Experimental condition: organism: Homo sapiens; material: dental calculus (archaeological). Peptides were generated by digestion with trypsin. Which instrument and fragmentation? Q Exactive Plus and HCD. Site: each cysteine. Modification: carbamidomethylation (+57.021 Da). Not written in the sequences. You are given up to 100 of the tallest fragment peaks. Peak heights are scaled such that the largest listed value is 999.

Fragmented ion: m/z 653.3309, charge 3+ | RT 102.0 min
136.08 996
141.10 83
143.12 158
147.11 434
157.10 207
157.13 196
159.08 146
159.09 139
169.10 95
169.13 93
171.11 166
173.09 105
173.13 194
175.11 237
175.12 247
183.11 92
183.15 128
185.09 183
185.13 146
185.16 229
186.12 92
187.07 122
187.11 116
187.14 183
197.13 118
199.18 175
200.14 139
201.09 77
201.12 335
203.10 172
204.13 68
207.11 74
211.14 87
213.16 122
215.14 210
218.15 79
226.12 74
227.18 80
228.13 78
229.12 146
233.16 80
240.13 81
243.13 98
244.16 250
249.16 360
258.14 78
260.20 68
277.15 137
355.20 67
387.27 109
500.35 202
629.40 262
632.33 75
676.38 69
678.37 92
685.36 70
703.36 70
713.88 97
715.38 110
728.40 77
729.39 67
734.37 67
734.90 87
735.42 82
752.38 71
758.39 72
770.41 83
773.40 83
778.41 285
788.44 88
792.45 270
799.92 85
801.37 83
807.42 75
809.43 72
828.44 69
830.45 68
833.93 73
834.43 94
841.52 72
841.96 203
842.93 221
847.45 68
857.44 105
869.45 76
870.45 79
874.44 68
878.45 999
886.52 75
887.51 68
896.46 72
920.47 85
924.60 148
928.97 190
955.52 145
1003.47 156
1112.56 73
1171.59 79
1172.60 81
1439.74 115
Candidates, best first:
1. TTAEERVSEYYELLVR, probability 0.99
Chemical formula: C86H136N22O30 | Calculated mass: 1956.9793 Da | Precursor mass error: -4.3 ppm | Matched intensity: 36% | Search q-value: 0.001 | Measured neutral mass: 1956.971 Da | Residues whose order the peaks leave open: R6-V7, S8-E9, L14-V15
Ion assignments: y1 175.12, y3 387.27, y4 500.35, y5 629.40, y6 792.45, y7 955.52, y9 1171.59, y11^2 713.88, y12^2 778.41, y13^2 842.93, y14^2 878.45, y15^2 928.97, b2 203.10, b9 1003.47, y13-18^2 833.93, b2-18 185.09, a2 175.11, imm Y 136.08, y13-18^2 M+1 834.43, y9 M+1 1172.60